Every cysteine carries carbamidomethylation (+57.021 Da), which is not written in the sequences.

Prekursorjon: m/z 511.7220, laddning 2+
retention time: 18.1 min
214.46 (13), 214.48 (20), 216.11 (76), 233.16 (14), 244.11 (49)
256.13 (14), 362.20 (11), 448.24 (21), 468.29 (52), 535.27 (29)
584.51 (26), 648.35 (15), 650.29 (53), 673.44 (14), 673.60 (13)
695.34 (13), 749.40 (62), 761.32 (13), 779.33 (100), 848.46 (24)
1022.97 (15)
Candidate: GWEDCK[+72.0211]R 90%
Formula: C42H63N13O15S | Monoisotopic mass: 1021.4287 Da | Matched intensity: 50% | Bond coverage: 3 of 6 | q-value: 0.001 | Measured neutral mass: 1021.429 Da
Annotation: 216.11 a2, 244.11 b2, 535.27 y3, 650.29 y4, 761.32 y5-H2O, 779.33 y5

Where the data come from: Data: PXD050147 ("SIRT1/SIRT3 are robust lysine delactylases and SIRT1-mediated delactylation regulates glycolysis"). Source species: Homo sapiens. Sample details: strain: HepG2; material: cells; health: hepatoblastoma; genotype: SIRT1 knockout; extract: lysine lactylation peptide enrichment (pan anti-Kla). Proteins were cut into peptides with trypsin. The spectra come from Q Exactive HF, and fragmentation was by HCD.